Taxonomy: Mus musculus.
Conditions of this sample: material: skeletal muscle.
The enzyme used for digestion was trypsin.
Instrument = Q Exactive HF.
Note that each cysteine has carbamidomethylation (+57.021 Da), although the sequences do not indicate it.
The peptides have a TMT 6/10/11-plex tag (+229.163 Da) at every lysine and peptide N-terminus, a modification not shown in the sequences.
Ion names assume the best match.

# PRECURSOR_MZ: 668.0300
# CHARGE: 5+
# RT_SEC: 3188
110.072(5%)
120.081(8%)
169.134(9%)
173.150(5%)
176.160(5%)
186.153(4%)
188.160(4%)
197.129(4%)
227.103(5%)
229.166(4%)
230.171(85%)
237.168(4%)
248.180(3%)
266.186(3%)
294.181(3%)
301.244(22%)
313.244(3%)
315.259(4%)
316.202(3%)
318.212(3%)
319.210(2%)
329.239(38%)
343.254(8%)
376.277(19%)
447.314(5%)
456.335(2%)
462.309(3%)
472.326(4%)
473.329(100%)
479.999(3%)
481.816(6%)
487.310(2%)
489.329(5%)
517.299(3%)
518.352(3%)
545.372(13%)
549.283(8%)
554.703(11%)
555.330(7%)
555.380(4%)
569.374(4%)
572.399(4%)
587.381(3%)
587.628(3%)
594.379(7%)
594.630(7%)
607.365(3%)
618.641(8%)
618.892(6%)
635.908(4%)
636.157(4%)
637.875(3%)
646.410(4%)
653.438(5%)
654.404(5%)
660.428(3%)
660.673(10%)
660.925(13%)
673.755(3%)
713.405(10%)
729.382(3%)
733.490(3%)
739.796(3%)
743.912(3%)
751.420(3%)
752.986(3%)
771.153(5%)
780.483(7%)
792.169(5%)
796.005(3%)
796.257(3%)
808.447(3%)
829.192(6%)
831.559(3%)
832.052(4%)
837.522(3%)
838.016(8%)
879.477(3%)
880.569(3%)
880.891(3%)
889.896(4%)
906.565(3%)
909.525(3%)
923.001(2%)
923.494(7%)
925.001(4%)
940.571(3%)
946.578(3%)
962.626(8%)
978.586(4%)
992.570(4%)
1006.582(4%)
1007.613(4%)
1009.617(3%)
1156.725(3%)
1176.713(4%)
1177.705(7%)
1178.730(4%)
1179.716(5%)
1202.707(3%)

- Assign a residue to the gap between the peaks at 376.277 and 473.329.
  They sit 97.052 apart, and that matches proline (P) (residue mass 97.053).

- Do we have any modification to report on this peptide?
  None to report.

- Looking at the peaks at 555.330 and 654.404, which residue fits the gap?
  Taking the difference yields 99.074, in agreement with valine (V), residue mass 99.068.

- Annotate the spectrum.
  376.277	y1
473.329	y2
237.168	y2++
572.399	y3
962.626	y7
481.816	y7++
838.016	y11++
329.239	b1
555.330	b3
654.404	b4
733.490	b7++
489.329	b7+++
831.559	b9++
554.703	b9+++
792.169	b13+++
889.896	b16+++
780.483	y10-H2O++
301.244	a1
294.181	int(PVP)
713.405	int(PEEK)
909.525	int(PVPEEK)
230.171	whole tag

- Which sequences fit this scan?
  * VPEVPKKPVPEEKPPVPVPK | 99%

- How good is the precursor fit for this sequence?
  Calc. m/z 668.0267, error +5.0 ppm.

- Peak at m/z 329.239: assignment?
  The annotation at m/z 329.239 is b1, which stands for the first residue (V), charge 1+.

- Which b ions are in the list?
  b1, b3, b4, b7, b9, b13 and b16.